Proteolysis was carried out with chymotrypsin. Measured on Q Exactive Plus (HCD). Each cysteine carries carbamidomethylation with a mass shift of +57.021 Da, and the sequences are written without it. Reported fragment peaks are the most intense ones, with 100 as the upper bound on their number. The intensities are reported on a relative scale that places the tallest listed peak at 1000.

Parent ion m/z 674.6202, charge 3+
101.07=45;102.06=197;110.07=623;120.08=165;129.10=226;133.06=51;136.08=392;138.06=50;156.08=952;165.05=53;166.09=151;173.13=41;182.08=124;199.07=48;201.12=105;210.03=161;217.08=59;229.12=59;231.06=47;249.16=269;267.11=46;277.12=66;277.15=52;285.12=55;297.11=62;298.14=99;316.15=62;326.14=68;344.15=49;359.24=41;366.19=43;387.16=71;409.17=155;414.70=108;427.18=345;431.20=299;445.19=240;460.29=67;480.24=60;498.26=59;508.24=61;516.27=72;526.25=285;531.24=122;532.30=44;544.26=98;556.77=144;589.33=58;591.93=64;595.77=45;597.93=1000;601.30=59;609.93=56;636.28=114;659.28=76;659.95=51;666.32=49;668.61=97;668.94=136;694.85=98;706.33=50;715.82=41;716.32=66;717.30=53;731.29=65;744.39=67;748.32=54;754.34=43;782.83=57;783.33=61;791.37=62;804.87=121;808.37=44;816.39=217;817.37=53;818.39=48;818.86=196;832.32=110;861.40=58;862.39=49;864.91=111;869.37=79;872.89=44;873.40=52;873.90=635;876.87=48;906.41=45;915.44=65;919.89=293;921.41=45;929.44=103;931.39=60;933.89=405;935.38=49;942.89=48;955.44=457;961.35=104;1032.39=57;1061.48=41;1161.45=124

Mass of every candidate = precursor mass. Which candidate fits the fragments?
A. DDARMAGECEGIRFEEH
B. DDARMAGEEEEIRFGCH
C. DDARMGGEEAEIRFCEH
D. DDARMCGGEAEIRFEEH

Answer: C (DDARMGGEEAEIRFCEH).

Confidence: high
Peak annotations: 597.93 is y_15^3+ | 156.08 is y_1 | 110.07 is immonium H | 933.89 is b_16^2+ | 431.20 is y_6^2+ | 102.06 is immonium E | 120.08 is immonium F | 668.94 is precursor-NH3^3+ | 1161.45 is b_11 | 531.24 is y_8^2+ | 636.28 is y_16^3+ | 832.32 is b_8 | 668.61 is precursor-H2O^3+ | 869.37 is b_15^2+ | 716.32 is b_13^2+ M+1 | 731.29 is y_5-NH3 | 783.33 is y_13^2+ M+1 | 861.40 is y_6 | 782.83 is y_13^2+ | 285.12 is y_2 | 748.32 is y_5 | 231.06 is b_2 | 267.11 is y_2-H2O | 595.77 is y_9^2+ | 1061.48 is y_8 | 715.82 is b_13^2+